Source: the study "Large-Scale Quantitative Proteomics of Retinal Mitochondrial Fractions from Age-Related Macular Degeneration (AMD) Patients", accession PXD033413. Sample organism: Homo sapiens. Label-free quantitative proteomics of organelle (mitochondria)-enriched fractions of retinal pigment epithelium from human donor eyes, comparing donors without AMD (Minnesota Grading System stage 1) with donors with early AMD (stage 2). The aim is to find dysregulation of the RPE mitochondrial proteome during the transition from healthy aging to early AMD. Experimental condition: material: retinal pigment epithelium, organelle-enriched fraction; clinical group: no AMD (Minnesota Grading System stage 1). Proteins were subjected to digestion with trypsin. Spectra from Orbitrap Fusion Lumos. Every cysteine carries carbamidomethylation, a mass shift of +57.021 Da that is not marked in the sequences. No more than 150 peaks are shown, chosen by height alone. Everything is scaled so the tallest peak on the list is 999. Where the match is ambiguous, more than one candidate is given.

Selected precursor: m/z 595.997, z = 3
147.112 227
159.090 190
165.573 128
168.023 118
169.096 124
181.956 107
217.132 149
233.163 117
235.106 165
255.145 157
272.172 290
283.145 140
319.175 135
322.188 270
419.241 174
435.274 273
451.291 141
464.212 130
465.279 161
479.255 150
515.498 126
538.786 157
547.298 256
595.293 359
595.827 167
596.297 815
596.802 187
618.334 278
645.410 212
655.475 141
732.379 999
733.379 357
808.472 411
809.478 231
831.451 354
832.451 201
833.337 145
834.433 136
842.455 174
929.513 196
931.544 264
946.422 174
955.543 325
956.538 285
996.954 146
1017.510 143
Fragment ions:
272.17: y2 +PR
419.24: y3 +F
547.30: y4 +Q
618.33: y5 +A
732.38: y6 +N
831.45: y7 +V
322.19: b3 +IAH
435.27: b4 +I
645.41: b6 +PL
808.47: b7 +Y
955.54: b8 +F
255.15: y2-NH3
733.38: y6 isotope
809.48: b7 isotope
832.45: y7 isotope
956.54: b8 isotope
Proposed sequence: IAHIPLYFVNAQFPR
Match confidence: 0.99
Elemental formula: C87H128N22O19
Calculated mass: 1784.9726 Da
Explained intensity: 48%
Bonds covered: 10 of 14
Species: Homo sapiens
Observed mass: 1784.969 Da
Order not shown by the fragments: I1-H3, P5-L6, P14-R15